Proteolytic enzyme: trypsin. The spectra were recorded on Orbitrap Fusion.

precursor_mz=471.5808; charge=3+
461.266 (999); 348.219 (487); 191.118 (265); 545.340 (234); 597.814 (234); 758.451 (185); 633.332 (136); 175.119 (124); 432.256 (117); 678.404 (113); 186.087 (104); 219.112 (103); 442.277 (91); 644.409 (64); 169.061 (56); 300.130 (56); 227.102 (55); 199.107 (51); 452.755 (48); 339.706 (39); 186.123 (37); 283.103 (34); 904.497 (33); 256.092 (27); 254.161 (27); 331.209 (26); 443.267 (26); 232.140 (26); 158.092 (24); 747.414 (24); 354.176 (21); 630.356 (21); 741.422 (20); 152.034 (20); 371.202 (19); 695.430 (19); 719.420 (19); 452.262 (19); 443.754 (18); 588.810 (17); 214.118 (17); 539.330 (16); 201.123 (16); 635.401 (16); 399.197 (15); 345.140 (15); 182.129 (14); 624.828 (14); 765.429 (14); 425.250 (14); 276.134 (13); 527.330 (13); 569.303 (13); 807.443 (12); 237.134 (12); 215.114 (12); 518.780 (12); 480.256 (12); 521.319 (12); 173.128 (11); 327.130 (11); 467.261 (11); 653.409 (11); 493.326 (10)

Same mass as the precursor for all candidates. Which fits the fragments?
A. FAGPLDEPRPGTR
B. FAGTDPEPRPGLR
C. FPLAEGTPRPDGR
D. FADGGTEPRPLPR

B, i.e. FAGTDPEPRPGLR.

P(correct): 0.99
Annotation: 175.119 (y1+), 442.277 (y4+), 695.430 (y6+), 348.219 (y6++), 461.266 (y8++), 518.780 (y9++), 569.303 (y10++), 597.814 (y11++), 633.332 (y12++), 219.112 (b2+), 276.134 (b3+), 158.092 (y1-NH3+), 425.250 (y4-NH3+), 678.404 (y6-NH3+), 339.706 (y6-NH3++), 807.443 (y7-NH3+), 904.497 (y8-NH3+), 452.262 (y8-H2O++), 452.755 (y8-NH3++), 588.810 (y11-H2O++), 191.118 (a2+), 199.107 (internal PE-CO), 227.102 (internal PE), 254.161 (internal PR), 345.140 (internal AGTD), 480.256 (internal PEPR), 521.319 (internal PRPGL)
Likely also present: GQNVLTVGR [z=2] - 186.087 (b2+), 232.140 (y2+), 300.130 (b3+), 331.209 (y3+), 399.197 (b4+), 432.256 (y4+), 545.340 (y5+), 644.409 (y6+), 758.451 (y7+)